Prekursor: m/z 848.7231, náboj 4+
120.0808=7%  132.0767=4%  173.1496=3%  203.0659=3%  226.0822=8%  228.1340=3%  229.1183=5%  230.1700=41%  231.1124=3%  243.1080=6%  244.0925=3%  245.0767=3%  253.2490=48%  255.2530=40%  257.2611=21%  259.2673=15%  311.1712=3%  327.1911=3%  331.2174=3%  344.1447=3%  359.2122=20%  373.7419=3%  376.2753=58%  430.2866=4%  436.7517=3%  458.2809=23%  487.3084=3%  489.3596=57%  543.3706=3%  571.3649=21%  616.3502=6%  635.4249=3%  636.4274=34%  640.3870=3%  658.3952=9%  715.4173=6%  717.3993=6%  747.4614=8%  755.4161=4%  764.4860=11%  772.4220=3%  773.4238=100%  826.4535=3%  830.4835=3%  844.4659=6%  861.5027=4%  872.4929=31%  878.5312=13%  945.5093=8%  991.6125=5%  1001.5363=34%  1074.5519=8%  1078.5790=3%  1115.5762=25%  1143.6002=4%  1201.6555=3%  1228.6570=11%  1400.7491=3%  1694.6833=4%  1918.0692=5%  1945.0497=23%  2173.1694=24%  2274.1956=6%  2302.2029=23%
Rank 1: (+229.16)-EVLSDVENLTEEK(+229.16)IDEVLNQFLK(+229.16)
ID confidence: firm, 99%
Modifications: a TMT 6/10/11-plex tag on the N-terminus, a TMT 6/10/11-plex tag on K13 and a TMT 6/10/11-plex tag on K23 | Elemental formula: C143[13C]12H254N31[15N]3O49 | Bonds covered: 18 of 22 | Protein: Short-chain dehydrogenase/reductase (KIW84_045182, A0A9D4XKH2) | Protein positions: 181-203 | Organism: Pisum sativum | Order not fixed by the main ion series: T10-K13, I14-D15
Annotated peaks: immonium F (120.0808), internal-SD (203.0659), internal-EN-H2O (226.0822), internal-NL (228.1340), internal-VE (229.1183), tag ion (230.1700), internal-NQ (243.1080), internal-EN (244.0925), internal-DE (245.0767), a1 (331.2174), internal-DVE (344.1447), b1 (359.2122), y1 (376.2753), a2 (430.2866), b2 (458.2809), internal-EK(+229.16) (487.3084), y2 (489.3596), a3 (543.3706), b3 (571.3649), internal-EEK(+229.16) (616.3502), y3 (636.4274), b4-H2O (640.3870), b4 (658.3952), y10-H2O++ (715.4173), internal-TEEK(+229.16) (717.3993), y4-NH3 (747.4614), b5-H2O (755.4161), y4 (764.4860), b5 (773.4238), prec-NH3++++ (844.4659), y5-NH3 (861.5027), b6 (872.4929), y5 (878.5312), y6 (991.6125), b7 (1001.5363), b15-NH3++ (1078.5790), b8 (1115.5762), b9 (1228.6570), b13 (1945.0497), b15 (2173.1694), a16 (2274.1956), b16 (2302.2029)

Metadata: Sample: Lathyrus oleraceus subsp. oleraceus. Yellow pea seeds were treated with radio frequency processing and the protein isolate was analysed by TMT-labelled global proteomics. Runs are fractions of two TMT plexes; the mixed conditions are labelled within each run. Proteins were digested with trypsin. These spectra were measured on Q Exactive.